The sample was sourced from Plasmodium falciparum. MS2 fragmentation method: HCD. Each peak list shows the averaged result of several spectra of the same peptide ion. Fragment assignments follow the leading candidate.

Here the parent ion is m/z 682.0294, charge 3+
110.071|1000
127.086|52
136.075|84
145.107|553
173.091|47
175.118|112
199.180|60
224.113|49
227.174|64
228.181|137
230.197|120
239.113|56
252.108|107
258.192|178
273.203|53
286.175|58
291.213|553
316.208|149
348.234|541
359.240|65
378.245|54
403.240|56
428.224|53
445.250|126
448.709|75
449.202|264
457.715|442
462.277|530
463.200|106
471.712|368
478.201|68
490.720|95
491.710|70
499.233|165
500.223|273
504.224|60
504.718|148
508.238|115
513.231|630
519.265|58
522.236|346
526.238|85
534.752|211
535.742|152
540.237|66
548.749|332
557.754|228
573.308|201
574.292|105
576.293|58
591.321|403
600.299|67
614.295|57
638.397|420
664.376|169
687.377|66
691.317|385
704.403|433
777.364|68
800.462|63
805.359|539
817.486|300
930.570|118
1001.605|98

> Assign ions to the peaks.
m/z 291.213: y1 +K(itraq4)
m/z 348.234: y2 +G
m/z 462.277: y3 +N
m/z 591.321: y4 +E
m/z 704.403: y5 +L
m/z 817.486: y6 +L
m/z 930.570: y7 +I
m/z 1001.605: y8 +A
m/z 258.192: b1 +(itraq4)-I
m/z 359.240: b2 +T
m/z 519.265: b3 +C(cam)
m/z 576.293: b4 +G
m/z 691.317: b5 +D
m/z 805.359: b6 +N
m/z 471.712: b7++ +H
m/z 522.236: b8++ +T
m/z 557.754: b9++ +A
m/z 614.295: b10++ +I
m/z 273.203: y1-H2O
m/z 445.250: y3-NH3
m/z 573.308: y4-H2O
m/z 574.292: y4-NH3
m/z 687.377: y5-NH3
m/z 800.462: y6-NH3
m/z 463.200: b7-NH3++
m/z 513.231: b8-H2O++
m/z 548.749: b9-H2O++
m/z 230.197: a1
m/z 777.364: a6
m/z 173.091: internal TA
m/z 199.180: internal IL-CO
m/z 224.113: internal NH-CO
m/z 227.174: internal IL
m/z 239.113: internal HT
m/z 252.108: internal NH
m/z 286.175: internal TAI
m/z 110.071: immonium H
m/z 145.107: tag ion

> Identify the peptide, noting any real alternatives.
(itraq4)-ITC(cam)GDNHTAILLENGK(itraq4) (secure, 99%)

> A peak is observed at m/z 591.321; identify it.
Ion: y4. m/z: 591.321. Corresponds to the last 4 residues (ENGK), charge 1+.

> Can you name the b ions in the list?
b1, b2, b3, b4, b5, b6, b7, b8, b9 and b10.

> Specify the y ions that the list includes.
y1, y2, y3, y4, y5, y6, y7 and y8.